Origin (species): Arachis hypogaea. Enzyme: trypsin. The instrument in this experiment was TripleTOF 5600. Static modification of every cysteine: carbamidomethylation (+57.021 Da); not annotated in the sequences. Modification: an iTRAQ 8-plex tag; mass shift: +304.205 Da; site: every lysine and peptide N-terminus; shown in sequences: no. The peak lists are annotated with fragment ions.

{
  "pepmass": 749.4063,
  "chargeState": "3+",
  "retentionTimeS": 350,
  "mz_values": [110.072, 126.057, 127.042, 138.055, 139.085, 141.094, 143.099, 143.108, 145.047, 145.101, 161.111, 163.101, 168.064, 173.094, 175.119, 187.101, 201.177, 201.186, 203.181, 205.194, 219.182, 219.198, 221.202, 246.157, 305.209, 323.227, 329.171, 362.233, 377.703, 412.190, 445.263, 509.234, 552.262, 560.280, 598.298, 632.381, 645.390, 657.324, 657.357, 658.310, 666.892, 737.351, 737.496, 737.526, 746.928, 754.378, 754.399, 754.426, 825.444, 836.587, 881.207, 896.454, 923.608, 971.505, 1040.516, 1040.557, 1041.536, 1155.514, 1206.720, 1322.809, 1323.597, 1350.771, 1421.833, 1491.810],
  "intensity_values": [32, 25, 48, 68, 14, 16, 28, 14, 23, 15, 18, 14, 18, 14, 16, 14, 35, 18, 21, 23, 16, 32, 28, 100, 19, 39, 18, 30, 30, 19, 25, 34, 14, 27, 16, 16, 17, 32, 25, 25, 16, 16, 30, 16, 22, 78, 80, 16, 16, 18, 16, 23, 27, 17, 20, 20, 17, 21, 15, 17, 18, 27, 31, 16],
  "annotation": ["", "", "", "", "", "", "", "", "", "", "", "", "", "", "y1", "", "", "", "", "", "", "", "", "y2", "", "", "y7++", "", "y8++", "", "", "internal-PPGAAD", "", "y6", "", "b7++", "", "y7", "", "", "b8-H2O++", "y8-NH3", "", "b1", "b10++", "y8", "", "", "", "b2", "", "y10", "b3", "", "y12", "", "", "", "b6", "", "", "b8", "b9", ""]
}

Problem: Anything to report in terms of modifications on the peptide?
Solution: None.

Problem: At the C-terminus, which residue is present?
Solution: Arginine (R)

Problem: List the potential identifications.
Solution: KVSPADGSAAPPGAADAR (99%)

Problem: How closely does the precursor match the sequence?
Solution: m/z (calc) = 749.4165; error = -13.6 ppm.

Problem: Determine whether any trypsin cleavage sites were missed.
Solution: Yes; the enzyme missed 1, after K1.